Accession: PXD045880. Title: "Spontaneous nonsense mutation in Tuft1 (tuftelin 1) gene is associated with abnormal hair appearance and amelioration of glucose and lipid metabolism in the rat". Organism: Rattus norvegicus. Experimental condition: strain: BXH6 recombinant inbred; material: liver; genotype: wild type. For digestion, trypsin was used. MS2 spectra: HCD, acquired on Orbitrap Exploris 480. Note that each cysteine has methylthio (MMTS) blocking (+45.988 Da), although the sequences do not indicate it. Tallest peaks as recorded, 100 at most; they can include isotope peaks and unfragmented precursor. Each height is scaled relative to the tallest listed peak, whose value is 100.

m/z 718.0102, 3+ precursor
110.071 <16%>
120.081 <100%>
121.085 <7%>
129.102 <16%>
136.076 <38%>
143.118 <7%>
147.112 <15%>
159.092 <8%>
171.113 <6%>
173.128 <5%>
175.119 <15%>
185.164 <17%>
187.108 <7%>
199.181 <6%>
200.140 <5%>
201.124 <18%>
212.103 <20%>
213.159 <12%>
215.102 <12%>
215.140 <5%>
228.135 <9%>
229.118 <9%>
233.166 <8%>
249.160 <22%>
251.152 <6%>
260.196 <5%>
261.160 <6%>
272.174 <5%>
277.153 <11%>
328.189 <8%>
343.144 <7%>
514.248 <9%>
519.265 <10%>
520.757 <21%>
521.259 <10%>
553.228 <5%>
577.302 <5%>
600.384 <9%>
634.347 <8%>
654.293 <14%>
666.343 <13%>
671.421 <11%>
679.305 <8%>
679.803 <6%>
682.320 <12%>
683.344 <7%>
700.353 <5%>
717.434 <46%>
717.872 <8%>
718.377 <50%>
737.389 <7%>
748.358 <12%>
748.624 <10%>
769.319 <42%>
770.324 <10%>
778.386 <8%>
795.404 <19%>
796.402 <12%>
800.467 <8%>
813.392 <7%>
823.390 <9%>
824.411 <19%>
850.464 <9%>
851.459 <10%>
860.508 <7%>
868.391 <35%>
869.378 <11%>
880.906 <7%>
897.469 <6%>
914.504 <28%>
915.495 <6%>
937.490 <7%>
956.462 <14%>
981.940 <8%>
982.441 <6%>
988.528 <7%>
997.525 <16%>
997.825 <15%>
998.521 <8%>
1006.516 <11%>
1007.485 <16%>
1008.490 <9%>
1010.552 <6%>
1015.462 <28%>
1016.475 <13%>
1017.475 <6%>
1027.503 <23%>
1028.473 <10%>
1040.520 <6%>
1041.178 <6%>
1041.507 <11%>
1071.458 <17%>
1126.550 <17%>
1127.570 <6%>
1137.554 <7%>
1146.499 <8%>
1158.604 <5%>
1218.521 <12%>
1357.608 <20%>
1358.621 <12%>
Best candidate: IYFGSNIPNMFVDSSCALK 0.90
Modified residues: only the fixed ones | Chemical formula: C96H146N22O28S3 | Calculated mass: 2150.9839 Da | Matched intensity: 36% | Bonds covered: 10 of 18 | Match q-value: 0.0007 | Protein match: Erlin-1 (Erlin1, B1WBY7) | Taxon: Rattus norvegicus
Annotation: {"120.081": "Imm-F", "769.319": "y(7)", "136.076": "Imm-Y", "868.391": "y(8)", "1015.462": "y(9)", "249.160": "a(2)", "1357.608": "y(12)", "795.404": "b(7)", "129.102": "y(1)-H2O", "147.112": "y(1)", "654.293": "y(6)", "1358.621": "y(12)+i", "796.402": "b(7)+i", "682.320": "b(6)", "277.153": "b(2)", "1006.516": "b(9)", "770.324": "y(7)+i", "679.305": "y(12)²⁺", "1146.499": "y(10)", "778.386": "b(7)-NH3", "1137.554": "b(10)", "343.144": "internal PNM", "121.085": "Imm-F+i", "679.803": "y(12)²⁺+i", "260.196": "y(2)"}